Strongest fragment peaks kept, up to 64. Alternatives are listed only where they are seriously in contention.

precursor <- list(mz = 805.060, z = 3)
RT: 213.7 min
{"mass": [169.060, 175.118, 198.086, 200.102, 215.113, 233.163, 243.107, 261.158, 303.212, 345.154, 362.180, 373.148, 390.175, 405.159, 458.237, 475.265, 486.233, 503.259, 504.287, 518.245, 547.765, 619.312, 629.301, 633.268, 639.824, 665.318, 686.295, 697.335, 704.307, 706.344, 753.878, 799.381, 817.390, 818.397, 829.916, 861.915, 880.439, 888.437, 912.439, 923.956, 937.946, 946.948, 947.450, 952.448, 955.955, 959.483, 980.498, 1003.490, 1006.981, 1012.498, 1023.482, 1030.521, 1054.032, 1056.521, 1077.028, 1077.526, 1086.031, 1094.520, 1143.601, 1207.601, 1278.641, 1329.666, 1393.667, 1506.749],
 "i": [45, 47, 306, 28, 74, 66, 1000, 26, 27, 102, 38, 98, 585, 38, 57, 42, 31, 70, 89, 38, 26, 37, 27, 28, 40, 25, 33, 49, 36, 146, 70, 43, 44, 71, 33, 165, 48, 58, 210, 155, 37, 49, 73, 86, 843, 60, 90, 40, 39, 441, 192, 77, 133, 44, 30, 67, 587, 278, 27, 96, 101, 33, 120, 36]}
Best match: (+57.02)-GQFISTSEIDALAAM(+15.99)VSDSNKR [60%]
Observed mass: 2412.158 Da
Labelled peaks:
175.12	y1
215.11	a2
233.16	internal FI-28
243.11	b2
261.16	internal FI
303.21	y2
362.18	a3
373.15	b3-17
390.18	b3
405.16	internal STSE
475.27	a4
486.23	b4-17
503.26	b4
504.29	y4
547.77	y10^2
619.31	y5
639.82	y12^2
697.34	y13^2
706.34	y6
753.88	y14^2
799.38	precursor-17^3
818.40	y15^2
829.92	y16-64^2
861.92	y16^2
880.44	y17-64^2
912.44	y17^2
923.96	y18-64^2
946.95	y18-18^2
947.45	y18-17^2
952.45	y8
955.96	y18^2
959.48	y9-64
980.50	y19-64^2
1003.49	y19-18^2
1012.50	y19^2
1023.48	y9
1030.52	y10-64
1054.03	y20-64^2
1077.03	y20-18^2
1077.53	y20-17^2
1086.03	y20^2
1094.52	y10
1143.60	y11-64
1207.60	y11
1278.64	y12
1329.67	y13-64
1393.67	y13
1506.75	y14

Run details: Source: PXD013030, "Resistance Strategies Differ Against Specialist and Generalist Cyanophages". Sample details: organism: Synechococcus; treatment: cyanophage infection. enzyme=trypsin. Note that the data were acquired on Q Exactive with HCD fragmentation.